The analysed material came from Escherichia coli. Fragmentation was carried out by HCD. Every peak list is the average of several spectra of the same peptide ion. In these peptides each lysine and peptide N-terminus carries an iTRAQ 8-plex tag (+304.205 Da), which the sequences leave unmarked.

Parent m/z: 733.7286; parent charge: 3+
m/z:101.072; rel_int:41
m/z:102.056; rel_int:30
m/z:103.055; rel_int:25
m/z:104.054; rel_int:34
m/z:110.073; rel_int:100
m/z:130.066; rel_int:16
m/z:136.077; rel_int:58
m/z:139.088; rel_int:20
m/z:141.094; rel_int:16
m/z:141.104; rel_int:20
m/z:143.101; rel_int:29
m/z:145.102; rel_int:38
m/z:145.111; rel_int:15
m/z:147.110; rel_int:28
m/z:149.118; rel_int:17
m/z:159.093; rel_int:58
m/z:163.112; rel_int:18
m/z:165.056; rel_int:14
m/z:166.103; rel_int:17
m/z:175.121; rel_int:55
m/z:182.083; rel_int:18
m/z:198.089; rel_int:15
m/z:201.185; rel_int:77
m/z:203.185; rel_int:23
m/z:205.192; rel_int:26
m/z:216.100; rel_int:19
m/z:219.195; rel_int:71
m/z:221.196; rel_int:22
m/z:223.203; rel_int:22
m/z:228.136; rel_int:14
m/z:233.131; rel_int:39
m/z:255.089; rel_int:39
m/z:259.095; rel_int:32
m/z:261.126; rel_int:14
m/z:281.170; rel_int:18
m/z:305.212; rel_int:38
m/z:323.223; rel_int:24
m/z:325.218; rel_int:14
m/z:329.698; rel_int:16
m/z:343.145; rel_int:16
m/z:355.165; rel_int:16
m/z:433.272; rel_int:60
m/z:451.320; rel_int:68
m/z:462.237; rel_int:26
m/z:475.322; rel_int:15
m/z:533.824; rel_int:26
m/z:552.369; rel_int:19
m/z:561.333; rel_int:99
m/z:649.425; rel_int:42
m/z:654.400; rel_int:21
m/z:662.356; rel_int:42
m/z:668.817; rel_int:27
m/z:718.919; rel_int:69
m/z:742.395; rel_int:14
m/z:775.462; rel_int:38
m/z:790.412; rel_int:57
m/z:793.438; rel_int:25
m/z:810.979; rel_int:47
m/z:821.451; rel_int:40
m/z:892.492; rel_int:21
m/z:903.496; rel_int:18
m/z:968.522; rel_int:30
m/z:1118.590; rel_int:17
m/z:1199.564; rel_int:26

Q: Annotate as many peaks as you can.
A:
m/z 175.121: y1 +R
m/z 462.237: y4 +ASE
m/z 662.356: y6 +TV
m/z 790.412: y7 +Q
m/z 903.496: y8 +L
m/z 1118.590: y10 +NT
m/z 433.272: b1 +Q
m/z 561.333: b2 +Q
m/z 821.451: b4 +PY
m/z 968.522: b5 +F
m/z 101.072: immonium Q
m/z 102.056: immonium E
m/z 136.077: immonium Y
m/z 305.212: cleaved tag

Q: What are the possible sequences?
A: QQPYFLNTLQTVASER
Match confidence: 99%